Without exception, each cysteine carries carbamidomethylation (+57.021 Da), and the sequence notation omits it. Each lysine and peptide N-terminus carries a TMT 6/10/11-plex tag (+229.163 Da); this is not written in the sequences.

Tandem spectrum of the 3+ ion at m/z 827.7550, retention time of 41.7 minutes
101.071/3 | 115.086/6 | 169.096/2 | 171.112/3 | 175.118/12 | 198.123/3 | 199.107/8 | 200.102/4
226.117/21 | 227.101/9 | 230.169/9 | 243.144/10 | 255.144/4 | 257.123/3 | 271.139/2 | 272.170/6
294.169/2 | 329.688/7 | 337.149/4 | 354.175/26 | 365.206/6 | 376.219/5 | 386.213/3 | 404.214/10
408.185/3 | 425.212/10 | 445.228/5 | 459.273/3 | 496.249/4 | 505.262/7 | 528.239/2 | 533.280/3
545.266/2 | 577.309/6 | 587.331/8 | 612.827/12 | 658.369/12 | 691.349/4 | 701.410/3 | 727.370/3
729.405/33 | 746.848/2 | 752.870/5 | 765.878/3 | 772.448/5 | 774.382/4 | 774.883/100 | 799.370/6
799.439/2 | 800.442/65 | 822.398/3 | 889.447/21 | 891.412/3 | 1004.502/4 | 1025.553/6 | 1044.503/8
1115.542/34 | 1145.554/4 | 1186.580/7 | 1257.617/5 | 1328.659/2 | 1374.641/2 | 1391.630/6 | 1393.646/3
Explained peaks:
ion	m/z
b6	800.442
y10	1115.542
b5	729.405
internal PQQ	354.175
y8	889.447
y1	175.118
b4	658.369
internal APQQ	425.212
whole tag	230.169
b3	587.331
y11	1186.580
y2	272.170
b8	1025.553
a6	772.448
y12	1257.617
y8^2+	445.228
y6	691.349
y7-H2O	774.382
y2-NH3	255.144
internal PQQAA	496.249
Q immonium	101.071
b2	459.273
y4	533.280
y3	386.213
a5	701.410
internal QAA	271.139
y13	1328.659
Peptide call: TQQAAAPQQAAAPEPTSAFNPR
Match confidence: very high, 99%
Formula: C104[13C]4H170N31[15N]O35
Theoretical neutral mass: 2480.2611 Da
Mass error: -7.2 ppm
Intensity explained: 50%
Source protein: E3 ubiquitin-protein ligase RNF213 (Rnf213, E9Q555)
Position in protein: 324-345
Order not shown by the fragments: T1-Q2, P7-Q8, P13-E14, P15-T16, S17-A18

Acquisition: The specimen is from Mus musculus. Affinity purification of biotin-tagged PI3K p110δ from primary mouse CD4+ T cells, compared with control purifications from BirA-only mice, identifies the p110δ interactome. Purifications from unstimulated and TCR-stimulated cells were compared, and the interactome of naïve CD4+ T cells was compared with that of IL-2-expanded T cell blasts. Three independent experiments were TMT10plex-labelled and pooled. The protein sample was treated with trypsin for digestion. How were the spectra acquired? On Q Exactive Plus, using HCD.